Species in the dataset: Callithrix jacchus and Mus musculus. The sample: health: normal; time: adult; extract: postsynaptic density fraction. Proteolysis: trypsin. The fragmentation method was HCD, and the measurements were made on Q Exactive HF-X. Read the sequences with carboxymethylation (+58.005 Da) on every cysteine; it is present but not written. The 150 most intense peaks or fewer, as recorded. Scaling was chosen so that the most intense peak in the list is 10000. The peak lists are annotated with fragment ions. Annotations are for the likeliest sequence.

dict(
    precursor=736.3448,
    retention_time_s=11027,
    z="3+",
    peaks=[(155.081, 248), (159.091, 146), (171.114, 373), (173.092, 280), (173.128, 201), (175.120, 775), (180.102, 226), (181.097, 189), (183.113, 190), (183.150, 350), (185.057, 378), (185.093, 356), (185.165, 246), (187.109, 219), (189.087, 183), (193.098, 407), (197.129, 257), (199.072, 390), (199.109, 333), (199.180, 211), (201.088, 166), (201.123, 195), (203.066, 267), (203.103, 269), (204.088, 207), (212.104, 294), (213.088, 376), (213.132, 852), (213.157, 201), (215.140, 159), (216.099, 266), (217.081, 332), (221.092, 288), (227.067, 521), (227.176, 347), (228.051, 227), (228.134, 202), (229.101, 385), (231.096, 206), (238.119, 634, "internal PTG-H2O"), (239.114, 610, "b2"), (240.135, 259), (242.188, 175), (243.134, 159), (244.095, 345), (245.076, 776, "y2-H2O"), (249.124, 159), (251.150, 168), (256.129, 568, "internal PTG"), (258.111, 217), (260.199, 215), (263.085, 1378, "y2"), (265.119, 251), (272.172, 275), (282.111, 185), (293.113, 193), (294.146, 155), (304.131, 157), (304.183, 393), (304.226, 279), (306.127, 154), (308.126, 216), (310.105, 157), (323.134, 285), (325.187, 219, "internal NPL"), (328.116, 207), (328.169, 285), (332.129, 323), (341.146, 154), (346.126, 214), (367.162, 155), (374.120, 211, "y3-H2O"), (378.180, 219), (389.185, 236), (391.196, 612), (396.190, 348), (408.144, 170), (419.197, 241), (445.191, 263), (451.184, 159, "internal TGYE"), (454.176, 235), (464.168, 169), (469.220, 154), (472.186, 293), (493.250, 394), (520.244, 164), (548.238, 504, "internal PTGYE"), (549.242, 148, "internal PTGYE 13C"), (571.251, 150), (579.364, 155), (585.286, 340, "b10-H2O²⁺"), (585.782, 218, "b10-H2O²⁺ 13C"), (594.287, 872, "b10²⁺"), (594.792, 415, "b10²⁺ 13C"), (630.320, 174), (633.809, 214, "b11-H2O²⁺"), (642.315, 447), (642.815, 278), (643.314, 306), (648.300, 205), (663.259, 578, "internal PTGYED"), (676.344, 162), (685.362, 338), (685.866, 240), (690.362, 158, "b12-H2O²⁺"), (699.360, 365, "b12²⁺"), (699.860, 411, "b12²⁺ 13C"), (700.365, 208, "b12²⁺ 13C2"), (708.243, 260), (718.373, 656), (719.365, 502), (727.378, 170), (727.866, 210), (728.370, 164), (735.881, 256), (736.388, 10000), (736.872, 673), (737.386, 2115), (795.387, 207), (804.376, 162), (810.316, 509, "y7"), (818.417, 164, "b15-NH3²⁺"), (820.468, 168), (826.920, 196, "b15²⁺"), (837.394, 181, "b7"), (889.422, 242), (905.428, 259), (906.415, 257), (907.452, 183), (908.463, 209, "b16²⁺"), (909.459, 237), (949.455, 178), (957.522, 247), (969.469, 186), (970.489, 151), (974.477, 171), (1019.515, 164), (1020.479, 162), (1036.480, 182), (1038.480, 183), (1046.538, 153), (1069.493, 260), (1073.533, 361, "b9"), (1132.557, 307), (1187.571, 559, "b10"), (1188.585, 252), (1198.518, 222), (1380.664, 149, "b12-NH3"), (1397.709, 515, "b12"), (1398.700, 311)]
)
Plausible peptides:
1. HTLFHNSHVNPLPTGYEDE (prob. 0.90)
Formula: C98H139N27O32
Intensity explained: 21%
Backbone bonds with an ion: 8 of 18
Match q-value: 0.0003
Order taken from the database: H1-T2, L3-S7, H8-V9, P11-L12, P13-G15, D18-E19